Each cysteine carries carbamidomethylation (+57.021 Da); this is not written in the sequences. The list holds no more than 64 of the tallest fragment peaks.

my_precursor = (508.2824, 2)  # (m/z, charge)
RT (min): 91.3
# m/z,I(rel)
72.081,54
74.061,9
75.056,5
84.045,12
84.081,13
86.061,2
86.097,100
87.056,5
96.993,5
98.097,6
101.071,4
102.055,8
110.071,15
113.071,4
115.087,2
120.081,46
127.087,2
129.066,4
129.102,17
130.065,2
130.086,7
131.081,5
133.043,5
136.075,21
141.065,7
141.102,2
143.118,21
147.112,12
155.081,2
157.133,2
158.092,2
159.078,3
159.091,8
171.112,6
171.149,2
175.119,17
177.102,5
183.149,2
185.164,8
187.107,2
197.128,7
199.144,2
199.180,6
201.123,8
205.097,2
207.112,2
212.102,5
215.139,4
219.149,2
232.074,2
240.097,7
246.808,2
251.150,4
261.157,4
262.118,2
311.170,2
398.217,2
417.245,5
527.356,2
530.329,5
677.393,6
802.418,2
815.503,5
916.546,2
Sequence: [Gln->pyro-Glu]-QQVFLLER
Estimated confidence: 99%
Chemical formula: C47H74N12O13 | Calculated mass: 1014.5498 Da | Precursor error: +0.4 ppm | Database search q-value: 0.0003 | Neutral mass: 1014.550 Da
Fragment annotation:
immonium V	72.08
a1+	84.05
immonium L/I	86.10
immonium Q	101.07
immonium E	102.06
immonium F	120.08
y1-NH3+	158.09
y1+	175.12
a2+	212.10
b2+	240.10
internal-FL	261.16
a3+	311.17
y3+	417.25
y4+	530.33
y5+	677.39

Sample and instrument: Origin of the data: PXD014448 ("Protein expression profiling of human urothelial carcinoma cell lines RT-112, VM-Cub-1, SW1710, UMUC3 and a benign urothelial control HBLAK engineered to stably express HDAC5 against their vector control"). The sample comes from Homo sapiens. The sample: strain: UM-UC-3; material: cultured cells; genotype: empty vector control; health: urothelial carcinoma; medium: DMEM GlutaMAX with 10% fetal calf serum. The enzyme used for digestion was trypsin. The instrument in this experiment was Q Exactive; ions were fragmented by HCD.